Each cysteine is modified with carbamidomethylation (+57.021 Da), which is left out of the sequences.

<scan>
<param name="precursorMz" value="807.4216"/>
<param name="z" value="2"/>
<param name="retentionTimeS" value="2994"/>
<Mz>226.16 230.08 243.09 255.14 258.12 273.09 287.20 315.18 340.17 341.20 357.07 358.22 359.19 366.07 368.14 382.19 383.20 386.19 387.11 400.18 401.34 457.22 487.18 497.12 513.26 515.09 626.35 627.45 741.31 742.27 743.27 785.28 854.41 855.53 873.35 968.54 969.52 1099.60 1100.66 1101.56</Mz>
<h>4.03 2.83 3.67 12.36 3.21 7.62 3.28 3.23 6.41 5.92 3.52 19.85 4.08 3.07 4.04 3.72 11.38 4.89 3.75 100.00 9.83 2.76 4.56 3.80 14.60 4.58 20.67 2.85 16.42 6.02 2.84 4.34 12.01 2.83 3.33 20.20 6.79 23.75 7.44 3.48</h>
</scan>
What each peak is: 400.18: y3 +PQR, 513.26: y4 +I, 626.35: y5 +L, 741.31: y6 +D, 854.41: y7 +L, 968.54: y8 +N, 1099.60: y9 +M, 273.09: b4, 386.19: b5 +I, 515.09: b6 +E, 873.35: b9 +MNL, 382.19: y3-H2O, 383.20: y3-NH3, 255.14: b4-H2O, 368.14: b5-H2O, 497.12: b6-H2O, 358.22: a5, 487.18: a6, 401.34: y3 isotope, 627.45: y5 isotope, 855.53: y7 isotope, 969.52: y8 isotope, 1100.66: y9 isotope
Possible sequences:
#1 AGSGIEMNLDLIPQR	very strong
Modified residues: none; Formula: C68H116N20O23S; Calculated mass: 1612.8243 Da; Share of listed intensity explained: 83%; Protein's organism: Bacillus subtilis; Residues whose order the peaks leave open: A1-G4, P13-R15

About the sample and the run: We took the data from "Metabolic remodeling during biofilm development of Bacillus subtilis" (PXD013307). Sample: Bacillus subtilis subsp. subtilis NCIB 3610 = ATCC 6051 = DSM 10. Experimental condition: strain: NCIB 3610; material: pellicle biofilm cells; time: 28 h. Digested with trypsin. Peptides were fragmented with HCD. Fragment m/z values are accurate only to about 0.5.